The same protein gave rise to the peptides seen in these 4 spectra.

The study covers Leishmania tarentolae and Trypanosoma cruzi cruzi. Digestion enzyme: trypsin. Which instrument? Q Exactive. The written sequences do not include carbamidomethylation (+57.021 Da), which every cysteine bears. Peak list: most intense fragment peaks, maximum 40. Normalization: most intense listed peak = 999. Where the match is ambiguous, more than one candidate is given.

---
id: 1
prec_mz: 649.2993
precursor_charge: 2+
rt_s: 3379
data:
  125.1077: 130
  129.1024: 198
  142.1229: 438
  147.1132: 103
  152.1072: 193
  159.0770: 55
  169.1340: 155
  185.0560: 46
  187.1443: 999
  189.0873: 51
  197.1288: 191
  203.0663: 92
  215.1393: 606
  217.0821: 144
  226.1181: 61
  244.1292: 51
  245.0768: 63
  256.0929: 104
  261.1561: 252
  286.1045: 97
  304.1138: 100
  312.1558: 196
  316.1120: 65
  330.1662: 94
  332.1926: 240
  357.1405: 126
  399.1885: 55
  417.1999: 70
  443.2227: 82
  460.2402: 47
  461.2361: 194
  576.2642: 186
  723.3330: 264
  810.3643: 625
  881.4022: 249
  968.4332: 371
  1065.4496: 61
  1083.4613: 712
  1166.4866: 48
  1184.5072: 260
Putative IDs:
- LTDSASFDEANK (confidence 99%)
Annotated peaks: 129.10 = y1-H2O; 147.11 = y1; 159.08 = internal-SA; 185.06 = internal-DS-H2O; 187.14 = a2; 189.09 = internal-TD-CO; 197.13 = b2-H2O; 203.07 = internal-DS; 215.14 = b2; 217.08 = internal-TD; 244.13 = y2-NH3; 245.08 = internal-DE; 261.16 = y2; 286.10 = internal-TDS-H2O; 304.11 = internal-TDS; 312.16 = b3-H2O; 316.11 = internal-DEA; 330.17 = b3; 332.19 = y3; 399.19 = b4-H2O; 417.20 = b4; 443.22 = y4-H2O; 461.24 = y4; 576.26 = y5; 723.33 = y6; 810.36 = y7; 881.40 = y8; 968.43 = y9; 1065.45 = y10-H2O; 1083.46 = y10; 1184.51 = y11

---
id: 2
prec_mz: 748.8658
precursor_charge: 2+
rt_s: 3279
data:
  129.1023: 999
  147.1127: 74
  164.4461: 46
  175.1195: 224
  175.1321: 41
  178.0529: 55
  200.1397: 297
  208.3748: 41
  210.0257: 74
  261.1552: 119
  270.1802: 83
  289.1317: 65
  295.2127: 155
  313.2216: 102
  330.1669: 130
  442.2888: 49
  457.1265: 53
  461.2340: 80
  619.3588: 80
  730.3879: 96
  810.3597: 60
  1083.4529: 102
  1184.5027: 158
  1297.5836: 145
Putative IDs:
- AKLTDSASFDEANK (confidence 99%)
Annotated peaks: 129.10 = y1-H2O; 147.11 = y1; 200.14 = b2; 261.16 = y2; 295.21 = b3-H2O; 313.22 = b3; 330.17 = internal-LTD; 461.23 = y4; 810.36 = y7; 1083.45 = y10; 1184.50 = y11; 1297.58 = y12

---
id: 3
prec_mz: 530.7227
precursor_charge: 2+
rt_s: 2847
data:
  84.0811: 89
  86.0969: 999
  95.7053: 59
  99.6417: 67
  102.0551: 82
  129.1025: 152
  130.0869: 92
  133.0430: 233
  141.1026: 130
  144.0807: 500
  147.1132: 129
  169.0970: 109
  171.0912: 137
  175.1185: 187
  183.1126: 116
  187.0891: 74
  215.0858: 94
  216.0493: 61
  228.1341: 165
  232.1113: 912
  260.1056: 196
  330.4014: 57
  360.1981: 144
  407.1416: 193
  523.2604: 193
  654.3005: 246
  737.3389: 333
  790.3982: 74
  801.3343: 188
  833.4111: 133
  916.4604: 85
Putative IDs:
- CVM[+15.9949]MYGGAR (confidence 99%)
Annotated peaks: 133.04 = a1; 175.12 = y1; 232.11 = a2; 260.11 = b2; 360.20 = y4; 407.14 = b3; 523.26 = y5; 654.30 = y6; 737.34 = y7-CH4SO; 801.33 = y7

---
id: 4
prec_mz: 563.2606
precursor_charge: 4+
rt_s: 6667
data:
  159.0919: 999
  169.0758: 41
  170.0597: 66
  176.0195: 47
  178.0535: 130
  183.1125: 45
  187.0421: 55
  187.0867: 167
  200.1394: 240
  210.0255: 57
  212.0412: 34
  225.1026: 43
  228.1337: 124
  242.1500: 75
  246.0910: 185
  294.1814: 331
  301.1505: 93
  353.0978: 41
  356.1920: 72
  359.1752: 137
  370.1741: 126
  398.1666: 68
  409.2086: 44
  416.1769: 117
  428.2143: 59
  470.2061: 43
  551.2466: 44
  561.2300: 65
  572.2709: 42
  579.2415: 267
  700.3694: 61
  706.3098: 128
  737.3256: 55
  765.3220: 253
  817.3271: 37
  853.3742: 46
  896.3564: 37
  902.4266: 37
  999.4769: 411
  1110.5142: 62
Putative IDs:
- KGDDYWMNLQPSDKYDFK (confidence 99%)
Annotated peaks: 159.09 = immonium W; 200.14 = internal-NL-CO; 228.13 = internal-NL; 242.15 = internal-LQ; 246.09 = internal-MN; 294.18 = y2; 301.15 = b3; 356.19 = internal-NLQ; 359.18 = internal-MNL; 398.17 = b4-H2O; 409.21 = y3; 416.18 = b4; 428.21 = internal-PSDK; 551.25 = a5; 561.23 = b5-H2O; 572.27 = y4; 579.24 = b5; 700.37 = y5; 706.31 = internal-PSDKYD; 737.33 = a6; 765.32 = b6; 896.36 = b7; 902.43 = y7; 999.48 = y8; 1110.51 = y9-NH3

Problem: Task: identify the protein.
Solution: 30s ribosomal protein S17-like protein (LtaPh_3538600, A0A640KTH7, Leishmania tarentolae).

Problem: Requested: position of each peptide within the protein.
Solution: CVMMYGGAR (22-30), AKLTDSASFDEANK (234-247), LTDSASFDEANK (236-247), KGDDYWMNLQPSDKYDFK (289-306).

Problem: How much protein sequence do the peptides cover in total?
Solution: Of 312 residues, they cover 41 (13%).